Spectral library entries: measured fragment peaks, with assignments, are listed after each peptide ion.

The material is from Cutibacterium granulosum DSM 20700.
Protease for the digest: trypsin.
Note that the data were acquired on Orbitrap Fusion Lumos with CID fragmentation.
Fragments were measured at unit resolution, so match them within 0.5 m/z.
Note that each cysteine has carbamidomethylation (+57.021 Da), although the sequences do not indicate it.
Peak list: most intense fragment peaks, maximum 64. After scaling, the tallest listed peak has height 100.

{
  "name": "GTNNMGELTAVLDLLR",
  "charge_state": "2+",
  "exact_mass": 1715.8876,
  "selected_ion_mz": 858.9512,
  "mz": [401.36, 418.18, 483.20, 484.33, 501.15, 516.31, 518.21, 541.35, 542.21, 543.28, 547.32, 616.15, 629.37, 630.33, 634.36, 635.42, 661.66, 668.35, 670.39, 686.48, 687.29, 728.59, 729.44, 748.71, 776.07, 782.35, 783.39, 799.53, 800.32, 801.97, 817.34, 818.71, 819.60, 843.15, 849.70, 850.51, 884.41, 889.43, 900.59, 901.53, 918.56, 954.71, 970.41, 971.36, 989.31, 1008.05, 1013.72, 1014.64, 1054.35, 1070.65, 1071.59, 1088.55, 1089.54, 1100.72, 1143.92, 1148.12, 1157.06, 1181.94, 1199.83, 1200.83, 1202.32, 1330.93, 1331.97, 1429.66],
  "intensity": [25, 18, 14, 18, 17, 66, 29, 10, 14, 10, 17, 20, 80, 15, 26, 12, 12, 19, 13, 11, 12, 66, 22, 15, 19, 13, 10, 74, 17, 18, 13, 25, 15, 14, 14, 14, 14, 11, 74, 48, 12, 24, 18, 17, 15, 14, 54, 29, 14, 11, 19, 20, 10, 14, 19, 10, 14, 16, 100, 25, 17, 13, 13, 16],
  "ion": ["y3", "", "", "", "b5-NH3", "y4", "b5", "", "", "", "a6", "", "y5", "y5 13C", "", "", "", "", "", "", "b7-NH3", "y6", "y6 13C", "", "", "", "", "y7", "", "", "b8", "", "", "", "", "", "", "", "y8", "y8 13C", "b9", "", "", "", "", "", "y9", "y9 13C", "", "", "b11-NH3", "b11", "b11 13C", "", "", "", "", "", "y11", "y11 13C", "", "y12", "y12 13C", "b14"]
}
Assignment confidence: 0.99

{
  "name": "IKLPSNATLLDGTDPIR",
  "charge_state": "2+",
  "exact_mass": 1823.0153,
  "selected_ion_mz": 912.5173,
  "mz": [337.27, 355.25, 385.23, 386.16, 397.26, 500.29, 584.40, 654.60, 658.36, 659.32, 660.44, 696.54, 724.47, 726.62, 735.63, 767.54, 773.36, 783.50, 784.39, 792.16, 793.46, 794.42, 795.42, 805.66, 825.55, 830.24, 853.28, 856.56, 886.50, 887.60, 888.67, 890.45, 894.53, 895.52, 902.97, 903.68, 906.59, 907.57, 951.69, 952.38, 960.66, 977.63, 978.44, 979.65, 999.69, 1005.83, 1066.32, 1100.75, 1101.84, 1133.22, 1158.56, 1166.79, 1167.80, 1171.80, 1254.80, 1278.90, 1285.67, 1428.00, 1439.82, 1440.69, 1452.70, 1469.90, 1470.85, 1582.87],
  "intensity": [5, 20, 36, 6, 7, 9, 5, 6, 48, 10, 5, 6, 7, 6, 19, 5, 15, 6, 7, 32, 100, 40, 5, 5, 5, 6, 14, 7, 11, 5, 4, 4, 10, 5, 6, 17, 10, 5, 6, 7, 8, 20, 13, 8, 13, 4, 5, 13, 4, 4, 5, 31, 10, 10, 5, 13, 5, 6, 26, 12, 4, 61, 39, 19],
  "ion": ["b3-H2O", "b3", "y3", "y3 13C", "", "y4", "y5-NH3", "", "y6", "y6 13C", "", "a7", "b7", "", "y14^2", "", "y7", "", "", "y15^2", "", "", "", "", "b8", "", "", "", "y8", "y8 13C", "", "", "", "", "", "parent-H2O^2", "", "", "", "", "", "", "", "", "y9", "", "", "y10", "y10 13C", "", "", "b11", "b11 13C", "y11", "", "", "y12", "", "b14", "b14 13C", "y14-NH3", "y14", "y14 13C", "y15"]
}
Assignment confidence: 0.99